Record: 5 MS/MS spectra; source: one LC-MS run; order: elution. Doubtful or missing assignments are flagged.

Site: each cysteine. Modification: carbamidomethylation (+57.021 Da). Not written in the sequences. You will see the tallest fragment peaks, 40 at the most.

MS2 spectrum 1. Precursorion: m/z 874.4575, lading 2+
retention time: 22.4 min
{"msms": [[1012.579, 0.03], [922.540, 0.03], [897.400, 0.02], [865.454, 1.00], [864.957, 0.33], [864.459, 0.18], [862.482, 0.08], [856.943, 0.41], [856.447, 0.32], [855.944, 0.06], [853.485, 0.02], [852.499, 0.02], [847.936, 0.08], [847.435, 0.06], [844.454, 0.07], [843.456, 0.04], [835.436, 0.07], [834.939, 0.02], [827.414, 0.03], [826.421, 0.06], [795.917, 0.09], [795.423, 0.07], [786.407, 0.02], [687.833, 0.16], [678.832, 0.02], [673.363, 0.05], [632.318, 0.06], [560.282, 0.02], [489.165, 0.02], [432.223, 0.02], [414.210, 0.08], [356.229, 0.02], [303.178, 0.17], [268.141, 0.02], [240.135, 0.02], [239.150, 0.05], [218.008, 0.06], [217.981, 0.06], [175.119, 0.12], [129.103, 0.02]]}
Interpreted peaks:
175.119	y1+
239.150	b2-H2O+
240.135	b2-NH3+
303.178	y3+
356.229	b3+
414.210	y4-H2O+
432.223	y4+
560.282	y5+
632.318	y11++
673.363	y6+
687.833	y12-H2O++
865.454	parent-H2O++
897.400	y8+
922.540	b8+
Proposed peptide: QKVEPLRAELQEGAR plus an aluminium ion in place of three protons (+23.958 Da), site not determined
How sure: highly likely, 90%
Other candidates: nothing close

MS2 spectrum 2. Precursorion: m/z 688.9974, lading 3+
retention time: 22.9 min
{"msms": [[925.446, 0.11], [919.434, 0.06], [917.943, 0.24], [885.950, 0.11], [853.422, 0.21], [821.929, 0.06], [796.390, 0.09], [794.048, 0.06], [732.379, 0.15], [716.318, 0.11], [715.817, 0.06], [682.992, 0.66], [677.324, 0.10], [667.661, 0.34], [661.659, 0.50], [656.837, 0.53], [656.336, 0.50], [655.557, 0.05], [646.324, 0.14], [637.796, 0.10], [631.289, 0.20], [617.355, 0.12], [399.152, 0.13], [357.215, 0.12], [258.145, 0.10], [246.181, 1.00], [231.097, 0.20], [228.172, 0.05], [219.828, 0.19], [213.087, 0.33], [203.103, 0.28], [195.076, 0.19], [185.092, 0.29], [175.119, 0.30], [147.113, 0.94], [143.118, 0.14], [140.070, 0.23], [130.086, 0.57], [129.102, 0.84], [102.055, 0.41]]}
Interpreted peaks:
102.055	a1+
129.102	y1-H2O+
130.086	y1-NH3+
147.113	y1+
203.103	a2+
213.087	b2-H2O+
228.172	y2-H2O+
231.097	b2+
246.181	y2+
357.215	y3-H2O+
399.152	b4-H2O+
617.355	y5+
667.661	parent-CH4SO+++
682.992	parent-H2O+++
715.817	b12-H2O++
732.379	y6+
796.390	b7-H2O+
853.422	y14++
885.950	y15-CH4SO++
917.943	y15++
925.446	b8-H2O+
Proposed peptide: ETEGLRQEM(ox)S(fo)KDLEEVK
How sure: less likely, 30%
Other candidates: ETEGLRQEM(ox)SK(fo)DLEEVK (less likely, 10%)
The peaks do not settle the modification site.

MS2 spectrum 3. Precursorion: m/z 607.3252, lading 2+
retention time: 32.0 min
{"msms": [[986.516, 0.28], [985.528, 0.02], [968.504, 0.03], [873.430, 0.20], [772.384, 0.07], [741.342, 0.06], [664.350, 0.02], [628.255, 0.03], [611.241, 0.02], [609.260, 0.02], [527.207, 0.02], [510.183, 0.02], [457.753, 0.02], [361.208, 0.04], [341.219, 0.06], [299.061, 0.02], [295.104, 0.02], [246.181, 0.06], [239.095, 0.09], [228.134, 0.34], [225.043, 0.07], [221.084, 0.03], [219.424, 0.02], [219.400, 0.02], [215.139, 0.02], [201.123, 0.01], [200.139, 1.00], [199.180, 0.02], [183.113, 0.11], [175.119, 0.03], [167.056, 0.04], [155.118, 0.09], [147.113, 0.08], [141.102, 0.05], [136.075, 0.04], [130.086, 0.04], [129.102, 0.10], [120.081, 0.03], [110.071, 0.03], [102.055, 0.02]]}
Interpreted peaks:
129.102	y1-H2O+
130.086	y1-NH3+
147.113	y1+
200.139	a2+
215.139	LT internal
228.134	b2+
246.181	y2+
341.219	b3+
361.208	y3+
772.384	y7+
873.430	y8+
968.504	y9-H2O+
986.516	y9+
Proposed peptide: NILTSN(-nh3)NIDVK
How sure: less likely, 35%
Other candidates: NILTSNN(-nh3)IDVK (less likely, 35%)
The peaks do not settle the modification site.

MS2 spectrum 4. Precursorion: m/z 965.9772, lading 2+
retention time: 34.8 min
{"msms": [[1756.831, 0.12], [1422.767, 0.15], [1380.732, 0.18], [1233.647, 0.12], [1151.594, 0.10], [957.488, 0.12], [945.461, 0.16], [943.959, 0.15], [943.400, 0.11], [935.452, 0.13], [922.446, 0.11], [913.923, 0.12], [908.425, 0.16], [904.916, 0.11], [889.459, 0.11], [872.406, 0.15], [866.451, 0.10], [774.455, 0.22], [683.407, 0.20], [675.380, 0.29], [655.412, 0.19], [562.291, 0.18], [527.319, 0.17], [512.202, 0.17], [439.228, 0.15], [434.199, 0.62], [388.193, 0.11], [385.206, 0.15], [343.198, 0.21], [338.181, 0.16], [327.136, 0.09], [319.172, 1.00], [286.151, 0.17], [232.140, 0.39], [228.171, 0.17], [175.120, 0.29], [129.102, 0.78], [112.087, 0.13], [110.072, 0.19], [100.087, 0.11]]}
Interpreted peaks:
112.087	Imm-R-NH3
175.120	y1+
228.171	b2+
232.140	y2+
319.172	y3+
434.199	y4+
562.291	y5+
675.380	y6+
774.455	y7+
889.459	y8+
943.400	b8+
1151.594	y10+
1233.647	y11-NH3+
1422.767	y13+
1756.831	b16+
Proposed peptide: VKDLATVYVDVLKDSGR plus an iron(III) ion in place of three protons (+52.911 Da), site not determined
How sure: highly likely, 85%
Other candidates: nothing close

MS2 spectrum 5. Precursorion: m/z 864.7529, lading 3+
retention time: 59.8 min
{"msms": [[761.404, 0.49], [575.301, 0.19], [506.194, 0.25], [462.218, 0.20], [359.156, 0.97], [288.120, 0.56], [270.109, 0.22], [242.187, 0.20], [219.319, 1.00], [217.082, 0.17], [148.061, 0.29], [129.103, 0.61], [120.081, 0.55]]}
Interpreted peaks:
120.081	Imm-F
148.061	y1+
217.082	b2+
242.187	LK internal
270.109	b3-H2O+
288.120	b3+
359.156	b4+
462.218	y4+
506.194	b5+
575.301	y5+
761.404	y7+
Proposed peptide: (fo)-STAAM(ox)STYTGIFTDQVLSVLKGEE
How sure: less likely, 35%
Other candidates: nothing close

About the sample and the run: Species of origin: Homo sapiens. The study characterises the protein composition of HDL particles isolated from plasma of non-diabetic hemodialysis patients and compares it with HDL from healthy potential kidney donors. Label-free quantification identifies HDL proteins that are more or less abundant in hemodialysis patients. Experimental condition: material: HDL from plasma; clinical group: healthy control (potential kidney donor). Protein cleavage by trypsin. Analysis was carried out on Q Exactive.